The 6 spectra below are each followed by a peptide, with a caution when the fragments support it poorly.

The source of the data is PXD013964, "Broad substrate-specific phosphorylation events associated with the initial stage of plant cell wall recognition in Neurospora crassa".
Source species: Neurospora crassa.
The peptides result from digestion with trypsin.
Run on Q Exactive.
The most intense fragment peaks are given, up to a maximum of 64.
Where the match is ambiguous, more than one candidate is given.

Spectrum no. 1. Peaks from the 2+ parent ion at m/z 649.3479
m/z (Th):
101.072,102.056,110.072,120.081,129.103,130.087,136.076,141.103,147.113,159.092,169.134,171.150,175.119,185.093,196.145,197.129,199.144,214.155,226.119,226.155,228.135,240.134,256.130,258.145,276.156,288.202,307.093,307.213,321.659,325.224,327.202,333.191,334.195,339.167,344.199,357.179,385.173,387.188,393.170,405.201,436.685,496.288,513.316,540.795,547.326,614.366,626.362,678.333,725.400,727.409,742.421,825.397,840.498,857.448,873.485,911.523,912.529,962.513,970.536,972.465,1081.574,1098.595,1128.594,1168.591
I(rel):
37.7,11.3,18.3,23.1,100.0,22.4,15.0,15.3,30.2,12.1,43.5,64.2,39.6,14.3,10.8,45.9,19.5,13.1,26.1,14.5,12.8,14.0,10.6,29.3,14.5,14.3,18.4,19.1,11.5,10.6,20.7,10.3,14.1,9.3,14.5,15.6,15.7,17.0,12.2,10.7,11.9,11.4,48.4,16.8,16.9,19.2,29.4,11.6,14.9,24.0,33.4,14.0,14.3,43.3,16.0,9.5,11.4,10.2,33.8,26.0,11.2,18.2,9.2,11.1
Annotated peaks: y1+ 147.113, y2+ 276.156, y3+ 405.201, y6+ 678.333, y7+ 825.397, y8+ 972.465, y10+ 1168.591, b2+ 226.155, b3+ 325.224, y1-H2O+ 129.103, y1-NH3+ 130.087, y2-H2O+ 258.145, y3-H2O+ 387.188, b3-H2O+ 307.213, Imm-E 102.056, Imm-F 120.081
Possible peptides: {"KPVFFSSVEEK with an M+1 precursor": "99%"}
Mods: none
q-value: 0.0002
Species: Neurospora crassa
Observed mass: 1296.681 Da (M+1 peak)
Residues whose order the peaks leave open: S6-V8

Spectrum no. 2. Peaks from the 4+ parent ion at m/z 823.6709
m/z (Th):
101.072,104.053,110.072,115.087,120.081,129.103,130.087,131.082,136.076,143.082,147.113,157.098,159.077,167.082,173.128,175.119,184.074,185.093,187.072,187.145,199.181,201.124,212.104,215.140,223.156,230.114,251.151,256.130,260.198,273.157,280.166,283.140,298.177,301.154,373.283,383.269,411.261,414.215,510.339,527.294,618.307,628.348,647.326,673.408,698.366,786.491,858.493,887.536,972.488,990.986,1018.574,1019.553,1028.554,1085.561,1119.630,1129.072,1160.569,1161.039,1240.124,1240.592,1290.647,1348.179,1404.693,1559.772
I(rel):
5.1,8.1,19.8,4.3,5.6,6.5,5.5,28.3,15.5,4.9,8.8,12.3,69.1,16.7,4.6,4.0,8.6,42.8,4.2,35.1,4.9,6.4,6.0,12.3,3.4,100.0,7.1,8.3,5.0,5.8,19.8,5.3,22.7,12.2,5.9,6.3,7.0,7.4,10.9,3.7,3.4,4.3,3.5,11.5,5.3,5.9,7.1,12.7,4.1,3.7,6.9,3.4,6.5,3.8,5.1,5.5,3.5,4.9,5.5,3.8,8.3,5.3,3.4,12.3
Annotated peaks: y1+ 147.113, y2+ 260.198, y3+ 373.283, y3++ 187.145, y4+ 510.339, y5+ 673.408, y6+ 786.491, y7+ 887.536, y8+ 1018.574, y9+ 1119.630, y22++ 1240.124, y23++ 1290.647, b2+ 159.077, b3+ 230.114, b4+ 301.154, b10+ 972.488, y1-H2O+ 129.103, y1-NH3+ 130.087, b3-H2O+ 212.104, b4-H2O+ 283.140, a2+ 131.082, a4+ 273.157, int(AA-CO) 115.087, int(AA) 143.082, int(PS-CO) 157.098, int(PS-H2O) 167.082, int(SL-CO) 173.128, int(PS) 185.093, int(GE) 187.072, int(SL) 201.124, int(LT) 215.140, int(HL-CO) 223.156, int(HL) 251.151, int(APS) 256.130, int(PSL-H2O) 280.166, int(PSL) 298.177, int(PSLL) 411.261, int(LYH) 414.215, Imm-M 104.053, Imm-H 110.072, Imm-Y 136.076
Possible peptides: {"SAAAPSLLTC(+57.02)SIRPSGIMGEGDTMTLYHLIK with an M+1 precursor": "99%"}
Mods: carbamidomethylation on C10
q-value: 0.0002
Species: Neurospora crassa
Observed mass: 3290.654 Da (M+1 peak)
Residues whose order the peaks leave open: S1-A2, P5-L8, S11-D22

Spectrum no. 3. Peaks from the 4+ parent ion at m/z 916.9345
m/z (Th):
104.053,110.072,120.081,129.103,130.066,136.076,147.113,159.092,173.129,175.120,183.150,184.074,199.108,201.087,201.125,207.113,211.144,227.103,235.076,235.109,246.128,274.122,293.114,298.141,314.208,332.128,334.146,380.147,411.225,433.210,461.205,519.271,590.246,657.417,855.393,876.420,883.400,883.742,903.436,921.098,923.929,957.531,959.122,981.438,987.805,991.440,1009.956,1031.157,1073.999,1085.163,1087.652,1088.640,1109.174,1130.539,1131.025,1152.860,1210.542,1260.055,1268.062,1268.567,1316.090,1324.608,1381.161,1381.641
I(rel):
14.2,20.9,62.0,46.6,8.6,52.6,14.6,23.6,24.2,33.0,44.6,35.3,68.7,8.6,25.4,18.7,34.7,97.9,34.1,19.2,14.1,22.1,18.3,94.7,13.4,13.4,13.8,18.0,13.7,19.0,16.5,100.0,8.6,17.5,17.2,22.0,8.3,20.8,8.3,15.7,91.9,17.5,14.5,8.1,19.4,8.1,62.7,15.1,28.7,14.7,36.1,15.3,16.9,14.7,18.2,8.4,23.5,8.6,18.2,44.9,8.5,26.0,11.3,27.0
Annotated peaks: y1+ 175.120, y4+ 519.271, y7+ 876.420, y8+ 991.440, y14++ 855.393, y15++ 923.929, y16++ 981.438, y17++ 1009.956, y18++ 1073.999, y19++ 1130.539, y20++ 1210.542, y21++ 1268.062, y22++ 1324.608, y22+++ 883.400, y23++ 1381.161, y23+++ 921.098, y25+++ 987.805, y27+++ 1085.163, b2+ 211.144, b4+ 411.225, b8+ 903.436, y22-NH3++ 1316.090, a2+ 183.150, int(SL-CO) 173.129, int(PE-CO) 199.108, int(EA) 201.087, int(SL) 201.125, int(AY-CO) 207.113, int(PE) 227.103, int(AY) 235.109, int(C(+57.02)L-CO) 246.128, int(C(+57.02)L) 274.122, int(YE) 293.114, int(PEA) 298.141, int(SLI) 314.208, int(YES) 380.147, int(PEAY) 461.205, int(PEAYE) 590.246, Imm-H 110.072, Imm-F 120.081, Imm-Y 136.076, Imm-W 159.092, y22+++ M+1 883.742, y21++ M+1 1268.567
Possible peptides: {"IPEAYESLILDC(+57.02)LKGDHSNFVRDDELDASWR with an M+1 precursor": "99%"}
Mods: carbamidomethylation on C12
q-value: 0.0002
Species: Neurospora crassa
Observed mass: 3663.709 Da (M+1 peak)
Residues whose order the peaks leave open: I1-P2, E3-A4, Y5-E6, S7-L8, S18-D23, E25-D27, A28-W30

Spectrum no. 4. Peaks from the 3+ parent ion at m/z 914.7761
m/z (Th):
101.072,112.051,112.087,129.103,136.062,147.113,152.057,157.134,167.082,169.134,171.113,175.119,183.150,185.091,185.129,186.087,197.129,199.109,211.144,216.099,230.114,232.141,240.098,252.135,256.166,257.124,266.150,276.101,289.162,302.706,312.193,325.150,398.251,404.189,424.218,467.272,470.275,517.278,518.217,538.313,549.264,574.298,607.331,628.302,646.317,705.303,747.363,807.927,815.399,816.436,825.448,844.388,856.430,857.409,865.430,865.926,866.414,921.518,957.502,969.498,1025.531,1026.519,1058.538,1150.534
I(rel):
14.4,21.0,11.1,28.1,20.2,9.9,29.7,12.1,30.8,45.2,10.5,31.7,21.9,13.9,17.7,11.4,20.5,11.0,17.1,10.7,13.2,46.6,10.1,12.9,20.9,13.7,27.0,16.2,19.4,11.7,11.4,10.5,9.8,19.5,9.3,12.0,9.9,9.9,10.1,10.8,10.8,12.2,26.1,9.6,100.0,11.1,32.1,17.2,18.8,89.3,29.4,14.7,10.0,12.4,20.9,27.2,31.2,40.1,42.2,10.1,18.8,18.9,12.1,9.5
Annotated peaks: y1+ 147.113, y6+ 549.264, y7+ 646.317, y8+ 747.363, y10+ 957.502, b3+ 398.251, y1-H2O+ 129.103, y7-H2O+ 628.302, b8-H3PO4+ 856.430, b10-H2O+ 1150.534, Imm-Q 101.072, Imm-R-NH3 112.087
Possible peptides: {"LRQNSSS(+79.97)TLTQQGAMTPITPGSGNSK with an M+1 precursor": "25%", "LRQNS(+79.97)SSTLTQQGAMTPITPGSGNSK with an M+1 precursor": "20%", "LRQNSS(+79.97)STLTQQGAMTPITPGSGNSK with an M+1 precursor": "20%", "LRQNSSST(+79.97)LTQQGAMTPITPGSGNSK with an M+1 precursor": "15%"}
Observed mass: 2741.306 Da (M+1 peak)

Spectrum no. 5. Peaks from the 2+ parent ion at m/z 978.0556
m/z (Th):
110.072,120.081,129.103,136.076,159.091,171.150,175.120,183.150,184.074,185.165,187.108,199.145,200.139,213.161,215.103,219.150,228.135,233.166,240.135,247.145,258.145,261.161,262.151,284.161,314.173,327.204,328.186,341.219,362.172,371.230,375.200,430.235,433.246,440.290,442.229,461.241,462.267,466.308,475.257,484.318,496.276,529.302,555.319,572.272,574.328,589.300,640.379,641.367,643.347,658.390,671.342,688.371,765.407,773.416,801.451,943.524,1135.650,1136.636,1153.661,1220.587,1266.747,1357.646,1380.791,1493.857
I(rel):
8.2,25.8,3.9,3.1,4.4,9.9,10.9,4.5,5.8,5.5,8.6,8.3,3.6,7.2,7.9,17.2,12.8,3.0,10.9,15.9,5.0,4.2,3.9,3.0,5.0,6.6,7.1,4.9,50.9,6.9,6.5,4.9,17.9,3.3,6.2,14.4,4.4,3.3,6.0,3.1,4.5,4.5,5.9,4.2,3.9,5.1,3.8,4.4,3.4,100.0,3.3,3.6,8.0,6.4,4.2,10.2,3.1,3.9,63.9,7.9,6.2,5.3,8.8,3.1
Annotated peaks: y1+ 175.120, y2+ 262.151, y4+ 462.267, y6+ 658.390, y7+ 773.416, y9+ 943.524, y11+ 1153.661, y12+ 1266.747, y13+ 1380.791, y14+ 1493.857, b2+ 247.145, b3+ 362.172, b4+ 461.241, b5+ 574.328, b6+ 688.371, b7+ 801.451, y6-H2O+ 640.379, y6-NH3+ 641.367, y11-H2O+ 1135.650, y11-NH3+ 1136.636, b6-NH3+ 671.342, a2+ 219.150, a4+ 433.246, int(VI-CO) 185.165, int(VS) 187.108, int(IN-CO) 200.139, int(VI) 213.161, int(VD) 215.103, int(IN) 228.135, int(PVS) 284.161, int(VDV) 314.173, int(VIN) 327.204, int(DVI) 328.186, int(INL) 341.219, int(VINL) 440.290, int(DVIN) 442.229, int(PIGID) 496.276, Imm-F 120.081
Possible peptides: {"FVDVINLPIGIDPVSLSR with an M+1 precursor": "99%"}
Mods: none
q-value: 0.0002
Species: Neurospora crassa
Observed mass: 1954.097 Da (M+1 peak)
Residues whose order the peaks leave open: F1-V2, P8-I9, G10-I11, P13-V14, S15-L16

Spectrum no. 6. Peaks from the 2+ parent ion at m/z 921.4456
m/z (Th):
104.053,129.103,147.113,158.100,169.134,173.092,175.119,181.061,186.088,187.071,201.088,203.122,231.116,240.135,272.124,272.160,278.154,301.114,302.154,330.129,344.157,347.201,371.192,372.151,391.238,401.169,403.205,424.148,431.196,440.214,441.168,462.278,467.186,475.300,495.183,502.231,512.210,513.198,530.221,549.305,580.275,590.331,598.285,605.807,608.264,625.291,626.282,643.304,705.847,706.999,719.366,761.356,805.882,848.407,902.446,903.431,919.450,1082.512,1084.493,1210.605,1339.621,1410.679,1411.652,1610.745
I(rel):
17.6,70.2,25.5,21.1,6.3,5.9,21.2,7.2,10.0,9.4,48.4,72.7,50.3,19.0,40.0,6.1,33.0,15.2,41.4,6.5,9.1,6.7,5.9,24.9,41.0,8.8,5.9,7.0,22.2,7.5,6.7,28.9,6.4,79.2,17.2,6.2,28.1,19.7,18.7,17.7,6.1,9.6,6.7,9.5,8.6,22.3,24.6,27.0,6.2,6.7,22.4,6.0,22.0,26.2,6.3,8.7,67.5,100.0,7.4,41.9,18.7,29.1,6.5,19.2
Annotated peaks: y1+ 175.119, y3+ 347.201, y4+ 475.300, y5+ 590.331, y6+ 719.366, y7+ 848.407, y8+ 919.450, y9+ 1082.512, y10+ 1210.605, y10++ 605.807, y12+ 1410.679, y12++ 705.847, y14+ 1610.745, y14++ 805.882, b2+ 231.116, b3+ 302.154, b4+ 431.196, b5+ 502.231, b11++ 626.282, y13-H2O++ 761.356, a2+ 203.122, int(AT) 173.092, int(AE) 201.088, int(AEA) 272.124, int(EAE) 330.129, int(VAEA) 371.192, int(AEAE) 401.169, Imm-M 104.053
Possible peptides: {"MVAEAEKYAEEDKATR with an M+1 precursor": "99%"}
Mods: none
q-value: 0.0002
Species: Neurospora crassa
Observed mass: 1840.877 Da (M+1 peak)
Residues whose order the peaks leave open: M1-V2, A14-T15